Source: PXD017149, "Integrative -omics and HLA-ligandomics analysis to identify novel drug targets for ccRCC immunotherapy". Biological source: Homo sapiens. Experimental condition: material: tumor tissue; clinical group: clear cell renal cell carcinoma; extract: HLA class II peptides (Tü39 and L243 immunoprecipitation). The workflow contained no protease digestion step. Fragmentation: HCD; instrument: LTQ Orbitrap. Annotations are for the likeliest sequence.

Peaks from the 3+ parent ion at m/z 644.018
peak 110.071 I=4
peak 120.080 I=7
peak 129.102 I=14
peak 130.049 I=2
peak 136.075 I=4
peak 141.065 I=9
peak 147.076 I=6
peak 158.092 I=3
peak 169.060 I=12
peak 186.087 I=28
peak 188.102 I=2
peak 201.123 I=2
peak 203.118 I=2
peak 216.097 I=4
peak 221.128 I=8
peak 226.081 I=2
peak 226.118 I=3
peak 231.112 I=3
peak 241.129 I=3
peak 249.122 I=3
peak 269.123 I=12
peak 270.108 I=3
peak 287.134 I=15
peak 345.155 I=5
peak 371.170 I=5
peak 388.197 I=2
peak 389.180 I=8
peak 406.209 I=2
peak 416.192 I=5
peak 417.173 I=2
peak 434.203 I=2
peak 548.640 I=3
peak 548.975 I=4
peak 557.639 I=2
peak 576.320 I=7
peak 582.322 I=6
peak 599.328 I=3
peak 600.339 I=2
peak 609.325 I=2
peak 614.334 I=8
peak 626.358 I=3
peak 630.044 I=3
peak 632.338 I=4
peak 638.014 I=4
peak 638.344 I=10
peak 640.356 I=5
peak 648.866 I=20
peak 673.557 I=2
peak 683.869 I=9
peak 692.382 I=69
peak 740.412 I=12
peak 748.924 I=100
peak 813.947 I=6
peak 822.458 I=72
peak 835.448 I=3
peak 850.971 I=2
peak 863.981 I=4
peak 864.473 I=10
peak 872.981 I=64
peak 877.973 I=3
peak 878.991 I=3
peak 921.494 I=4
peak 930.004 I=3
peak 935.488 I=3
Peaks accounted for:
y1 +Q	147.076
y9²⁺	600.339
y10²⁺ +P	648.866
y11²⁺ +S	692.382
y12²⁺ +I	748.924
y13²⁺ +F	822.458
y13³⁺	548.640
y14²⁺ +T	872.981
y14³⁺	582.322
y15²⁺ +N	930.004
b2 +AN	186.087
b3 +T	287.134
b4 +F	434.203
y1-NH3	130.049
y10-NH3²⁺	640.356
y11-NH3²⁺	683.869
y12-NH3²⁺	740.412
y13-NH3²⁺	813.947
y14-H2O²⁺	863.981
y14-NH3²⁺	864.473
y15-NH3²⁺	921.494
b2-NH3	169.060
b3-H2O	269.123
b3-NH3	270.108
b4-H2O	416.192
b4-NH3	417.173
a2	158.092
a4	406.209
prec-H2O³⁺	638.014
prec-NH3³⁺	638.344
int. NT-CO	188.102
int. IS	201.123
int. NT	216.097
int. TF-CO	221.128
int. PQ	226.118
int. TF-H2O	231.112
int. TF	249.122
imm F	120.080
y13³⁺ 13C	548.975
ID: ANTFISPQQRWRAKVQ 99%
Chemical formula: C86H136N28O23 | Matched intensity: 83% | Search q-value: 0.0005 | From protein: Matrix Gla protein (MGP, P08493) | Neutral mass: 1929.032 Da